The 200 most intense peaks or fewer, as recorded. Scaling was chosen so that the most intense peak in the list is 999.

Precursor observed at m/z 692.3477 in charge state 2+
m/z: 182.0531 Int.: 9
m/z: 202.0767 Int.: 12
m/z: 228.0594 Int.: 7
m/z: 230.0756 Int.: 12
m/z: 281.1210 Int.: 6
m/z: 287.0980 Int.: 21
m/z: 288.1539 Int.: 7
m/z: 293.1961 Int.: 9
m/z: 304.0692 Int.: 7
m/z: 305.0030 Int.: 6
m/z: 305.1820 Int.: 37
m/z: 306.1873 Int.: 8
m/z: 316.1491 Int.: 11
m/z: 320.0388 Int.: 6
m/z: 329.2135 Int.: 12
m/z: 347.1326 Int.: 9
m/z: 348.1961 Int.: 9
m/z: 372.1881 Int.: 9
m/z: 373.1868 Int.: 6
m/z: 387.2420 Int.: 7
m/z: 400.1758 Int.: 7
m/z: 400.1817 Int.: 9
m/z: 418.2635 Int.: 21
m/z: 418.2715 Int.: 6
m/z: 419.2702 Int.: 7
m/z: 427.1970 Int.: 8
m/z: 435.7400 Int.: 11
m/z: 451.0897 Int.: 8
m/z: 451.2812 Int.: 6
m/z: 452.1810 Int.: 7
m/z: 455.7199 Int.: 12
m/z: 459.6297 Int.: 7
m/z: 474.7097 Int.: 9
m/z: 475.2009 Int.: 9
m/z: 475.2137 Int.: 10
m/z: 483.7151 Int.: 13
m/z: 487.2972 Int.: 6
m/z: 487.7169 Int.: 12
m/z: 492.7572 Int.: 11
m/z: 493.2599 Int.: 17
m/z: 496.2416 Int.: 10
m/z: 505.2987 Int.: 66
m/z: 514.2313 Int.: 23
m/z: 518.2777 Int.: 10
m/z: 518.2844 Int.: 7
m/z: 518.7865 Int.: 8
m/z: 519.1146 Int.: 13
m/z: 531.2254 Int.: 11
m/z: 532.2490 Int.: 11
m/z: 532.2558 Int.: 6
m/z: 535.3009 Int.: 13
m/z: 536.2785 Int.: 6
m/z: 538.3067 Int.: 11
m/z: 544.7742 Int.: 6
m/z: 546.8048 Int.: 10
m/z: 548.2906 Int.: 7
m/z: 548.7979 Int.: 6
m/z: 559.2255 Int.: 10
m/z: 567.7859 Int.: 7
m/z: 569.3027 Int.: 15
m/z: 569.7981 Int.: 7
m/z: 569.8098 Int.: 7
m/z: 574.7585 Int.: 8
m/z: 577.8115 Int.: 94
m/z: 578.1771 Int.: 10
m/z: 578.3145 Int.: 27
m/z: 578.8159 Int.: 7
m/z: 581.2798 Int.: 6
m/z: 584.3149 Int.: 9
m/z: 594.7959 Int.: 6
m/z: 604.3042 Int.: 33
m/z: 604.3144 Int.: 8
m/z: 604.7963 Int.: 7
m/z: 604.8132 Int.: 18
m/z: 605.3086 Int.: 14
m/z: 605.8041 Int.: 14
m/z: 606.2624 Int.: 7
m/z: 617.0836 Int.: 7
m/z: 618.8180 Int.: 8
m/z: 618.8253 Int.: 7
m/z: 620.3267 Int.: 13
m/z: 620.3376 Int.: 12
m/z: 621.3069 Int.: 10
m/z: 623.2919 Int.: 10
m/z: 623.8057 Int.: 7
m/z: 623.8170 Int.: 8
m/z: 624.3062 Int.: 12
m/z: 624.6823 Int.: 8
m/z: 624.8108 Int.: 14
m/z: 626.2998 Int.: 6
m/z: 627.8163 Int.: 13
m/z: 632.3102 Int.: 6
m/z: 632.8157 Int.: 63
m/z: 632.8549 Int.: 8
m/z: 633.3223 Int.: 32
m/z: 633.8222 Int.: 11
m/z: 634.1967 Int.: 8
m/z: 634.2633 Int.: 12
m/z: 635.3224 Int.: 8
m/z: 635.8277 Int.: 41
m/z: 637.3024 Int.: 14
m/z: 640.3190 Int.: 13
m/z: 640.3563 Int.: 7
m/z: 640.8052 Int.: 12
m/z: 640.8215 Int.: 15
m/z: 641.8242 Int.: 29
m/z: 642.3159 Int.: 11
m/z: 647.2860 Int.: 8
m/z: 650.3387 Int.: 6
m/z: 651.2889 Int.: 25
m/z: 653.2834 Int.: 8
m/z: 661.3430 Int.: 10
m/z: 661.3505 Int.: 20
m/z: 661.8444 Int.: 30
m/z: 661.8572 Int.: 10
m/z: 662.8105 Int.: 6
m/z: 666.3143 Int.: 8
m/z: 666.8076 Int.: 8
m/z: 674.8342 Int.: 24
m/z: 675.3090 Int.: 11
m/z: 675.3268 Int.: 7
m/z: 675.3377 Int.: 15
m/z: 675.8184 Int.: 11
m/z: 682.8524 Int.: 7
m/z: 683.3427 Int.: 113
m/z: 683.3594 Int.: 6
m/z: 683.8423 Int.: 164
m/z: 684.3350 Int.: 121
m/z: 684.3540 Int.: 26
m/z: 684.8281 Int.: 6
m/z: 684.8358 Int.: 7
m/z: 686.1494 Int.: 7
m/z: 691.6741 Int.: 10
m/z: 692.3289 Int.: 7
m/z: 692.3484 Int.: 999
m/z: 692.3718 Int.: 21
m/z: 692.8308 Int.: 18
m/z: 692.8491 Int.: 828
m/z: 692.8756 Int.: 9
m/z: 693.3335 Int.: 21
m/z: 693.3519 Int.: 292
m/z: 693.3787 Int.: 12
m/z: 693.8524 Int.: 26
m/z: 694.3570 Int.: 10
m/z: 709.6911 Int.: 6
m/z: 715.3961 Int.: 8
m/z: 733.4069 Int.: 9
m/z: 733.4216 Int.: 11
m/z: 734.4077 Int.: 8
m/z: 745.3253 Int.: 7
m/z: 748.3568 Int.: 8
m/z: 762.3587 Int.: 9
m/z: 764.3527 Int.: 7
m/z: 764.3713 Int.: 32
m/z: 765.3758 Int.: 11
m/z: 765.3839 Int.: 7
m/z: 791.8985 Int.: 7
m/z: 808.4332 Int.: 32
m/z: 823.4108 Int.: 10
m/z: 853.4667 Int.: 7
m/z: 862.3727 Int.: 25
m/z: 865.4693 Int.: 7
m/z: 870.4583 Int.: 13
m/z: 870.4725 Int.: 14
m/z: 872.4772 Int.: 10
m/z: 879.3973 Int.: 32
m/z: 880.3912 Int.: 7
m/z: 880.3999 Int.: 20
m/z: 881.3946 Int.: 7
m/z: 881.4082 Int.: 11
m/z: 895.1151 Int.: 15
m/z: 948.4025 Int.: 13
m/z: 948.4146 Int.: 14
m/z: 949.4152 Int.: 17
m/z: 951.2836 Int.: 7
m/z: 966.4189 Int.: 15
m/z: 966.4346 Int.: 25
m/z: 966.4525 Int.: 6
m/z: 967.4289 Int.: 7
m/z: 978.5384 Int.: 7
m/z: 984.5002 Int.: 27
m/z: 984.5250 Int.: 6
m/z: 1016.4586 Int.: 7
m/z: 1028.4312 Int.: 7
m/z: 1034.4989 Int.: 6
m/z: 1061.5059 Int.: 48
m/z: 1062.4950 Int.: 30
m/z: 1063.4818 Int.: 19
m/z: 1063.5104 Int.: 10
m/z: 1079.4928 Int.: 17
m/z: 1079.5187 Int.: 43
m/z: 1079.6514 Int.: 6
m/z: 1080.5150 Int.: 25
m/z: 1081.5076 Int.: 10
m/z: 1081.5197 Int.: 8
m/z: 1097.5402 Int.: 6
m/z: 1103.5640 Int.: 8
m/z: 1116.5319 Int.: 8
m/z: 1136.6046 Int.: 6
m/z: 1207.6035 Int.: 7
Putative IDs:
1. NDGLNHLDSLKGT - 0.99
PTMs: none | Calculated mass: 1382.6790 Da | Matched intensity: 70% | Measured neutral mass: 1382.681 Da | Residues the ladder does not order: none
Assigned peaks: [(230.0756, "b2"), (287.0980, "b3"), (288.1539, "y3-NH3"), (305.1820, "y3"), (306.1873, "y3 13C"), (316.1491, "internal LDS"), (372.1881, "a4"), (400.1817, "b4"), (418.2635, "y4"), (419.2702, "y4 13C"), (435.7400, "y8²⁺"), (474.7097, "b9-H2O²⁺"), (475.2009, "b9-NH3²⁺"), (475.2137, "b9-H2O²⁺ 13C"), (483.7151, "b9²⁺"), (492.7572, "y9²⁺"), (505.2987, "y5"), (514.2313, "b5"), (569.3027, "y11-NH3²⁺"), (569.8098, "y11-NH3²⁺ 13C"), (577.8115, "y11²⁺"), (578.3145, "y11²⁺ 13C"), (578.8159, "y11²⁺ 13C2"), (604.3042, "b11²⁺"), (620.3267, "y6"), (623.2919, "a6"), (623.8170, "b12-H2O²⁺"), (624.3062, "b12-NH3²⁺"), (624.8108, "b12-NH3²⁺ 13C"), (632.8157, "b12²⁺"), (633.3223, "b12²⁺ 13C"), (633.8222, "b12²⁺ 13C2"), (634.2633, "b6-NH3"), (635.3224, "y12²⁺"), (651.2889, "b6"), (683.3427, "precursor-H2O²⁺"), (683.8423, "precursor-NH3²⁺"), (692.3484, "precursor²⁺"), (692.8491, "precursor²⁺ 13C"), (693.3519, "precursor²⁺ 13C2"), (693.8524, "precursor²⁺ 13C3"), (715.3961, "y7-H2O"), (733.4069, "y7"), (734.4077, "y7 13C"), (764.3713, "b7"), (765.3758, "b7 13C"), (862.3727, "b8-NH3"), (870.4725, "y8"), (879.3973, "b8"), (880.3999, "b8 13C"), (881.4082, "b8 13C2"), (948.4146, "b9-H2O"), (949.4152, "b9-NH3"), (966.4346, "b9"), (984.5002, "y9"), (1061.5059, "b10-H2O"), (1062.4950, "b10-NH3"), (1079.5187, "b10"), (1080.5150, "b10 13C"), (1081.5197, "b10 13C2"), (1136.6046, "y11-H2O"), (1207.6035, "b11")]

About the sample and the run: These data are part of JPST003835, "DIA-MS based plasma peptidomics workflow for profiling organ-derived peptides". Organism: Mus musculus. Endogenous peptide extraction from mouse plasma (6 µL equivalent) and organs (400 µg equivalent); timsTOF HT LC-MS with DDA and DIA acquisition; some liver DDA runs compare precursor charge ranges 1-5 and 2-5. Sample details: material: plasma; extract: endogenous peptide extract. Note that the peptides were measured with no protease digestion. Analysis was carried out on timsTOF HT.